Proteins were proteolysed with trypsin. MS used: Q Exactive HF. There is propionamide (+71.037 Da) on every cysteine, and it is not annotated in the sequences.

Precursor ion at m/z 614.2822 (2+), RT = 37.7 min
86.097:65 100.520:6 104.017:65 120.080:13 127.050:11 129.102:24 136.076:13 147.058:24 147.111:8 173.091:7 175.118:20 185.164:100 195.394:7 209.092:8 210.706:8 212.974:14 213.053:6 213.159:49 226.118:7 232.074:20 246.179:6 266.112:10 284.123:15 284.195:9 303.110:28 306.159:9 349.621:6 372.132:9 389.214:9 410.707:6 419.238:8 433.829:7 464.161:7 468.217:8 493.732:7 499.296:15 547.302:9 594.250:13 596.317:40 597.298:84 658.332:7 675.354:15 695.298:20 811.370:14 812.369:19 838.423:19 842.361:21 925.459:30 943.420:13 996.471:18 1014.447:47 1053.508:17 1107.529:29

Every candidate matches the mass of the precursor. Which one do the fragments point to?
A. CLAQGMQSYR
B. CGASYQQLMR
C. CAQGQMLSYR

B. How many b and y ions does each candidate match? 2 for A, 10 for B and 2 for C.

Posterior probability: 0.99
Explained peaks:
86.097  L/I immonium
136.076  Y immonium
147.058  a1
175.118  y1
232.074  b2
303.110  b3
306.159  y2
372.132  b4-H2O
419.238  y3
547.302  y4
658.332  y5-NH3
675.354  y5
838.423  y6
925.459  y7
1053.508  y9
Likely also present: VIATFTCSGEK [z=2] - y1 147.111, b2 213.159, b3 284.195, y5 594.250, y6 695.298, y8 943.420, y9 1014.447